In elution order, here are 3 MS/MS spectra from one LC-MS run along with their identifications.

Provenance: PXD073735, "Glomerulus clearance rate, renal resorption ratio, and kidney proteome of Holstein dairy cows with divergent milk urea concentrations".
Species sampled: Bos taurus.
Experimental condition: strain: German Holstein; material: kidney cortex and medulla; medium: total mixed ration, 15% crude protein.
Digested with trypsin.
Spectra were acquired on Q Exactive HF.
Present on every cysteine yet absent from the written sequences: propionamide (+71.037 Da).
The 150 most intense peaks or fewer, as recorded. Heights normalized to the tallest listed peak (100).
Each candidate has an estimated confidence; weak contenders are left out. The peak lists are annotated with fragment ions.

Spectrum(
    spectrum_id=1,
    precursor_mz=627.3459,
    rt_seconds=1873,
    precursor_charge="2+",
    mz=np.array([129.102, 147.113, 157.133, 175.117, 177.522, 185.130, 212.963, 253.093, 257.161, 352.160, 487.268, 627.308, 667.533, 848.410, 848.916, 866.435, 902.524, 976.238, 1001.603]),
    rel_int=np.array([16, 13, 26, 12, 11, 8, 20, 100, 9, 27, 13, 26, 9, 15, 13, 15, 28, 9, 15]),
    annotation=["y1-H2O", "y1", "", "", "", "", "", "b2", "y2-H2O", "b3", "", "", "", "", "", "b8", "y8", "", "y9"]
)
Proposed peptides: {"DHVTATQLIQK": "90%"}
Modified residues: none | Explained intensity: 58% | Order not shown by the fragments: D1-H2, T4-L8, I9-Q10

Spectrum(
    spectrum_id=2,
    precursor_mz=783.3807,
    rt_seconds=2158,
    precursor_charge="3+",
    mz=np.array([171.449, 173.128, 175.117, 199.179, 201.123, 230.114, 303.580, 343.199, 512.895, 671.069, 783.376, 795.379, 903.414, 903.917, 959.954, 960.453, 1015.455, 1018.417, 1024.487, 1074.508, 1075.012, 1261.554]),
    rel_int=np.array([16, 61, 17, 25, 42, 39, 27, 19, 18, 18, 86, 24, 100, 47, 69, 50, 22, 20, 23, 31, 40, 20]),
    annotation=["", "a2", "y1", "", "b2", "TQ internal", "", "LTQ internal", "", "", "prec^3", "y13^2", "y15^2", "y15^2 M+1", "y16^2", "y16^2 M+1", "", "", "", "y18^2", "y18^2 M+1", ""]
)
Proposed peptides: {"SLTQLSESQLKDNNTEQEQR": "90%"}
Modified residues: none | Explained intensity: 77% | Order not shown by the fragments: S1-L2, T3-Q4, S6-E7, S8-Q19

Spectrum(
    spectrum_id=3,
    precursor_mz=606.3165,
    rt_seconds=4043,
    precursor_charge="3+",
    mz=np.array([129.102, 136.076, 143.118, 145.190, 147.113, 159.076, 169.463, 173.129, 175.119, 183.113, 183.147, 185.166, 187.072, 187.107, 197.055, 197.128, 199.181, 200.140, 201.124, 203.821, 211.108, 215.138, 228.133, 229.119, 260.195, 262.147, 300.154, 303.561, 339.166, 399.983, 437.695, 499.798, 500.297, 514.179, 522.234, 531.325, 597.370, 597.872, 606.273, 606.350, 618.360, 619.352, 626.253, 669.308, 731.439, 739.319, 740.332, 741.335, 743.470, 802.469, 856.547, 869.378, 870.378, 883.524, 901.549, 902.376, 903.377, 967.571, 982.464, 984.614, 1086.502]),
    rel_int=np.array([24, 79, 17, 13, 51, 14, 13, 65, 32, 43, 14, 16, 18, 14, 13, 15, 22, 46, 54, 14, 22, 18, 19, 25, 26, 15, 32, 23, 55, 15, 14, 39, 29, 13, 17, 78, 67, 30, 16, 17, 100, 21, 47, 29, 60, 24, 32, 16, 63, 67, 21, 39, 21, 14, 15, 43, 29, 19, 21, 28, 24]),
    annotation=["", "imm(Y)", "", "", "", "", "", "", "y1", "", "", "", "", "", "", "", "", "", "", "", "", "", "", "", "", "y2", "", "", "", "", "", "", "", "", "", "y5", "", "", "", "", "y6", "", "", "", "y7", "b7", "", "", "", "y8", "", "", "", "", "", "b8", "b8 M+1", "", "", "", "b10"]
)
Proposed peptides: {"MAGHDINYLALSGVLSR": "99%"}
Modified residues: none | Explained intensity: 29% | Order not shown by the fragments: M1-N7, G13-L15